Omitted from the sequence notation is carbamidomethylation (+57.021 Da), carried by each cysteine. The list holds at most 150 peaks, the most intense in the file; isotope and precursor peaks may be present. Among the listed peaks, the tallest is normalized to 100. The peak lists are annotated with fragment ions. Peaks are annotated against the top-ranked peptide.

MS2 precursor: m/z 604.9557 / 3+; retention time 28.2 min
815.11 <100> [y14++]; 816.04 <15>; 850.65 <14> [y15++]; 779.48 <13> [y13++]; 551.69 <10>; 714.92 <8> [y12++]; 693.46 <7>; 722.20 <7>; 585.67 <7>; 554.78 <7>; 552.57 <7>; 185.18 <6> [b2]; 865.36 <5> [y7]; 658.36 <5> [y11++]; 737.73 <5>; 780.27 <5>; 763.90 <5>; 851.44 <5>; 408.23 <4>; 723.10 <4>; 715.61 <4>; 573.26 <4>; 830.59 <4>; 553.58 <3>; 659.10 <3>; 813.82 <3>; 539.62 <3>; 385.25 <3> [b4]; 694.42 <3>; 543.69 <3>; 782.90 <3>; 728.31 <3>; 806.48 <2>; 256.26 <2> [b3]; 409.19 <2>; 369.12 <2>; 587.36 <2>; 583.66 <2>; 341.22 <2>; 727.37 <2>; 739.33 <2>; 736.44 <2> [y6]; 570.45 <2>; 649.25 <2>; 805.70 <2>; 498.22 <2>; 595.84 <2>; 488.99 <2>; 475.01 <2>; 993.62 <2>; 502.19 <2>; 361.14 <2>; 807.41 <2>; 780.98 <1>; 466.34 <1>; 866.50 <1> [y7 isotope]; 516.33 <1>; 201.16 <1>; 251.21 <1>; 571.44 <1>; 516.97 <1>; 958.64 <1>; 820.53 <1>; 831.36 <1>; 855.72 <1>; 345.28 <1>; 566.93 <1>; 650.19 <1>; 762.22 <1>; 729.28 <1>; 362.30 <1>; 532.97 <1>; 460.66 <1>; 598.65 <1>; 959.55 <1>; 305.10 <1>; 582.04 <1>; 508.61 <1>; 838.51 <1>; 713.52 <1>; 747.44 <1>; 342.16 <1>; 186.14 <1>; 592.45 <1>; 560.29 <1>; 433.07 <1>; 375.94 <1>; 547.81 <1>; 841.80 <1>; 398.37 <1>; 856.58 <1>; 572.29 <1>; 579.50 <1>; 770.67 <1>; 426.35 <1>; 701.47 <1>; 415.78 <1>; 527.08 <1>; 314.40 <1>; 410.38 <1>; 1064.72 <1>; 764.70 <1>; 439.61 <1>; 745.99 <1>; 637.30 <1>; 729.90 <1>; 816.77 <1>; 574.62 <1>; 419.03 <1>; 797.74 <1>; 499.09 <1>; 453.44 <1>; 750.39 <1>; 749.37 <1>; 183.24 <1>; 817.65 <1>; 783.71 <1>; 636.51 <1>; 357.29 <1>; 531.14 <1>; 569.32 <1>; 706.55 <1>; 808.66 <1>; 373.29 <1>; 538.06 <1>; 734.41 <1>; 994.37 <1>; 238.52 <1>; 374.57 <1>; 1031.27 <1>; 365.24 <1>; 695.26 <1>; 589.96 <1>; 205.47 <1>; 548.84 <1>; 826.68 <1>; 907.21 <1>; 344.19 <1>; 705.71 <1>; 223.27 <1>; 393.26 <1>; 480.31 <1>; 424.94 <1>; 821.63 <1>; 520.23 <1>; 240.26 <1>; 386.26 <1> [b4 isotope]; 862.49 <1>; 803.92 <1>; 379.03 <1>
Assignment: LAAELNHAQESM(+15.99)EGYK(+6.02)
Confidence: 99%
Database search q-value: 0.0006
Measured neutral mass: 1811.845 Da

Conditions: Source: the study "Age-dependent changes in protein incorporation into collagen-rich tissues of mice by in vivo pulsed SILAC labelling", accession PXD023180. Species of origin: Mus musculus. Sample details: treatment: pulsed SILAC heavy lysine diet. Proteolysis: trypsin. The data were collected using CID fragmentation. Low-resolution MS/MS; allow 0.5 m/z on fragment masses.